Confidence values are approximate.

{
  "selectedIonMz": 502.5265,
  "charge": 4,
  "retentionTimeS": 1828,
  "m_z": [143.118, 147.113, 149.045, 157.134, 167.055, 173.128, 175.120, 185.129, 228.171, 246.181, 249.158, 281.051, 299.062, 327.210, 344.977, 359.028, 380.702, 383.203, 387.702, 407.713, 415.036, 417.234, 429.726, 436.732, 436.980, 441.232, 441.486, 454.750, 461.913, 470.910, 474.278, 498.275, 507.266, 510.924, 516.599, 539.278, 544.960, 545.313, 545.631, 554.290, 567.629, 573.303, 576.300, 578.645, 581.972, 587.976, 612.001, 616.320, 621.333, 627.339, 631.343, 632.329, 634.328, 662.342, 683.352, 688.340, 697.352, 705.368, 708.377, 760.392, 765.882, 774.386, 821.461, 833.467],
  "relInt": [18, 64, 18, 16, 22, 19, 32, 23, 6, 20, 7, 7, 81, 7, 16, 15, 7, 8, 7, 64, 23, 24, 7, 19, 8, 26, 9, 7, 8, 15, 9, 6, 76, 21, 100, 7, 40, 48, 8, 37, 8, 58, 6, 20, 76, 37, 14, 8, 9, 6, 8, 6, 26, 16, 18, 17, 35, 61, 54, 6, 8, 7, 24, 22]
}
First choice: RAVSREDSQRPGAHLTVK, probability 0.90
PTMs: none; Elemental formula: C83H143N31O27; Error: -0.0 ppm; Intensity explained: 30%; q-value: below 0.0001; Precursor neutral mass: 2006.077 Da; Order taken from the database: R1-V3, S4-D7, S8-A13
Fragment annotation:
147.11 → y1
228.17 → y2-H2O
246.18 → y2
327.21 → b3
407.71 → b7²⁺
470.91 → b13³⁺
498.28 → precursor-NH3⁴⁺
516.60 → b14³⁺
545.31 → y10-NH3²⁺
554.29 → b15³⁺
587.98 → b16³⁺
697.35 → b13-NH3²⁺
765.88 → b14-NH3²⁺
774.39 → b14²⁺

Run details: The origin of the sample is Equus caballus. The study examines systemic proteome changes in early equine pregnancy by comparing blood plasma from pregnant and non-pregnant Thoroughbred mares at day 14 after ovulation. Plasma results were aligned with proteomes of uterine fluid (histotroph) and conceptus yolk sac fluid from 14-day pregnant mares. Proteolytic enzyme: trypsin. Fragmentation mode: HCD.